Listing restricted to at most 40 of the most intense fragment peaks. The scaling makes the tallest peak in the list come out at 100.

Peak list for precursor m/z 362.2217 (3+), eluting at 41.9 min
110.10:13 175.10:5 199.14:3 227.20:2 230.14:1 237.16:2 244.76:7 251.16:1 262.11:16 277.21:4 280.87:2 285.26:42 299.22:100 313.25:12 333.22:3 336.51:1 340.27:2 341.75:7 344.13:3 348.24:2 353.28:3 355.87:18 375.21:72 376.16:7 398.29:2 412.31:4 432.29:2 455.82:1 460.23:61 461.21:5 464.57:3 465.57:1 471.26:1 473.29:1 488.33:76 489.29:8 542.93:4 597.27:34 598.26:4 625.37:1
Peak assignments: {"y(1)": 175.10, "y(2)": 262.11, "y(3)": 375.21, "y(4)": 488.33, "y(4)²⁺": 244.76, "y(5)": 625.37, "y(5)²⁺": 313.25, "b(2)": 460.23, "b(3)": 597.27, "b(3)²⁺": 299.22, "b(4)²⁺": 355.87, "b(5)²⁺": 412.31, "a(1)": 333.22, "a(2)": 432.29, "imm(H)": 110.10, "y(3) M+1": 376.16, "b(2) M+1": 461.21, "y(4) M+1": 489.29, "b(3) M+1": 598.26}
Call: [TMT6plex]-MVHLLSR
ID confidence: very high
Chemical formula: C45[13C]4H86N13[15N]O11S
Calculated monoisotopic mass: 1083.6426 Da
Matched intensity: 84%
Cleavages seen: 5 of 6
From protein: Negative elongation factor C/D (NELFCD, Q8IXH7)
Position in protein: 500-506
Organism: Homo sapiens
Neutral mass: 1083.643 Da

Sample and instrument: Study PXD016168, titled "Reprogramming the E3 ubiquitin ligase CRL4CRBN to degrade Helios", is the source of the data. Origin (species): Homo sapiens. Sample conditions: run type: fraction series; strain: Jurkat; material: cells; health: T-cell acute lymphoblastic leukemia cell line; time: 4 hours; tmt channels: vehicle (DMSO) x3, ALV1 1 µM, ALV2 1 µM; fraction: 4. The protease used was trypsin. Note that the data were acquired on Orbitrap Fusion Lumos with CID fragmentation. Expect fragment mass errors of up to 0.5 m/z.